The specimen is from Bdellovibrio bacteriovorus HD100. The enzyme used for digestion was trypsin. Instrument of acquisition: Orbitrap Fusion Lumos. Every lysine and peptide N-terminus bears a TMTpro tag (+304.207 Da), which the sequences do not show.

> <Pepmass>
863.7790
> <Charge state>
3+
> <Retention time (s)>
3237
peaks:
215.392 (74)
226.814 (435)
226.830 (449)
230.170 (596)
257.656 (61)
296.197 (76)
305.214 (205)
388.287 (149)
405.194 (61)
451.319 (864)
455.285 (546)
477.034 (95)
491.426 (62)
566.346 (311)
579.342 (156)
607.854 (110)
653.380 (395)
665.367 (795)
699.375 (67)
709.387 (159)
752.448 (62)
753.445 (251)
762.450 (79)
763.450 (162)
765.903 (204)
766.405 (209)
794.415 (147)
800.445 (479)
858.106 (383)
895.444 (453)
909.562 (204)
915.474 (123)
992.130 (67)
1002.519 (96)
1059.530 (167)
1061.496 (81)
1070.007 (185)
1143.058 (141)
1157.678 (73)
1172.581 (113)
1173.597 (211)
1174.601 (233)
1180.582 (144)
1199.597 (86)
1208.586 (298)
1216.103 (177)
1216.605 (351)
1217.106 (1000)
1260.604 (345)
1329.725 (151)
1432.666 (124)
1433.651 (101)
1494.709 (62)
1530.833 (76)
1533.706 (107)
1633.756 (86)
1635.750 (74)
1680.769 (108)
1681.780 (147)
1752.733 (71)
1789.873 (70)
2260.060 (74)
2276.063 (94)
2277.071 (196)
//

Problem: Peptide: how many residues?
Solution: It has 16 residues.

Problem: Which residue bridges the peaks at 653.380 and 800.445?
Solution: Observed difference: 147.065. Matching residue: phenylalanine (F). Residue mass: 147.068.

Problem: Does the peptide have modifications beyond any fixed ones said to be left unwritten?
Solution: No.

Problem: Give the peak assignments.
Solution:
mz,ion
451.319,y1
566.346,y2
653.380,y3
800.445,y4
915.474,y5
1059.530,y7
1260.604,y9
1533.706,y12
1680.769,y13
909.562,b3
455.285,b3^2+
1157.678,b5
579.342,b5^2+
607.854,b6^2+
1329.725,b7
665.367,b7^2+
765.903,b9^2+
794.415,b10^2+
1789.873,b12
895.444,b12^2+
1070.007,b15^2+
1061.496,b15-NH3^2+
858.106,prec-NH3^3+
305.214,cleaved tag
766.405,b9^2+ iso1
1681.780,y13 iso1

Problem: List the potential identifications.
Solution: GKDFTGDSNGSDFSDK
Posterior probability: 99%